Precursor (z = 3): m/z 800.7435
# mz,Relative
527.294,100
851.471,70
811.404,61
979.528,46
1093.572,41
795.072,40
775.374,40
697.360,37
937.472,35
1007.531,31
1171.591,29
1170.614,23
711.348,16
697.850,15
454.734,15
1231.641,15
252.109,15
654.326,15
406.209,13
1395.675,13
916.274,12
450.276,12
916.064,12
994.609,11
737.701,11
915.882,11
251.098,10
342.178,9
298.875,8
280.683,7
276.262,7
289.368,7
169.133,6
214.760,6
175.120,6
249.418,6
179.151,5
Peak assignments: 175.120 = y1; 252.109 = internal HN; 342.178 = y3-NH3; 406.209 = b8++; 454.734 = b9++; 527.294 = y5; 654.326 = b12++; 697.360 = b7; 711.348 = b13++; 775.374 = b14++; 795.072 = p-NH3+++; 811.404 = b8; 851.471 = y8; 937.472 = b17++; 979.528 = y9; 1007.531 = b10; 1093.572 = y10
Peptide: RPAGSVQ[Deamidated]NPVYHNQPLNPAPSR
Match probability: 0.85
Could also be: RPAGSVQN[Deamidated]PVYHNQPLNPAPSR 0.05
The site of the modification is ambiguous.
Formula: C104H162N34O32 | Cleavages seen: 9 of 21 | Protein match: Epidermal growth factor receptor (EGFR, P00533) | Residues: 1100-1121 | Taxon: Homo sapiens | Measured neutral mass: 2399.209 Da | Residues whose order the peaks leave open: R1-Q7, Y11-H12, P15-N17, P18-S21

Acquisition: The sample under study is from Homo sapiens. Sample details: material: cells; genotype: wild type EGFR; extract: EGFR immunoprecipitate; method: AP-MS, Q Exactive. Proteolysis was carried out with trypsin. Spectra were acquired by HCD fragmentation.